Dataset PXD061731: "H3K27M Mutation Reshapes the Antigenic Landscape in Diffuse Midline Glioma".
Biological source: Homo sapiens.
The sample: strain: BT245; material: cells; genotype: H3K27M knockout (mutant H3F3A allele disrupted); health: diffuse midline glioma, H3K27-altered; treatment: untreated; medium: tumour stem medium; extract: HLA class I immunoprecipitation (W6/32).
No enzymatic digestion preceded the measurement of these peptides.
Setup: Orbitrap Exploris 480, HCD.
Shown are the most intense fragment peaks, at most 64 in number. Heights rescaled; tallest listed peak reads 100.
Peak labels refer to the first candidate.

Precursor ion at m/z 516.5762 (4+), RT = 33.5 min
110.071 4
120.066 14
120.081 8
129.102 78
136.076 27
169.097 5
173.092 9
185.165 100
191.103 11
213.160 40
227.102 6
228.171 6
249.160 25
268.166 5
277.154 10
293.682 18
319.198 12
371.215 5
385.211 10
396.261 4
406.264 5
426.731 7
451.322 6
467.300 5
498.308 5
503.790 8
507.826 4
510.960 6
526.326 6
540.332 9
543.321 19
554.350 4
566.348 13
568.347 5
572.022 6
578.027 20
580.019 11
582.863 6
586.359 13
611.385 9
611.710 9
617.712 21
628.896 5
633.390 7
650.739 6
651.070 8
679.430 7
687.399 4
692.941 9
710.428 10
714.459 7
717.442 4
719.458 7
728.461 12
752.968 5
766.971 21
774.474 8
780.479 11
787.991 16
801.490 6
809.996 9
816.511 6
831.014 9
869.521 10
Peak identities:
- 120.066: y1
- 191.103: y2
- 319.198: y3
- 586.359: y6
- 293.682: y6^2+
- 687.399: y7
- 714.459: y13^2+
- 869.521: y15^2+
- 580.019: y15^3+
- 617.712: y16^3+
- 650.739: y17^3+
- 213.160: b2
- 787.991: b13^2+
- 173.092: y2-18
- 568.347: y6-18
- 185.165: a2
- 169.097: int(PA)
- 228.171: int(VK)
- 249.160: int(LY-28)
- 268.166: int(PAV)
- 277.154: int(LY)
- 396.261: int(PAVK)
- 467.300: int(PAVKA)
- 120.081: imm(F)
- 136.076: imm(Y)
- 651.070: y17^3+ iso1
Proposed peptides: {"IVLYFKLRSKKTPAVKAT": "very high"}
Modifications: none
Elemental formula: C98H167N25O23
Intensity explained: 51%
Cleavages seen: 10 of 17
Source protein: ATP synthase F(0) complex subunit k, mitochondrial (ATP5MK, Q96IX5)
Protein positions: 41-58
Protein's organism: Homo sapiens
Residues the ladder does not order: Y4-F5, K6-K11, A14-V15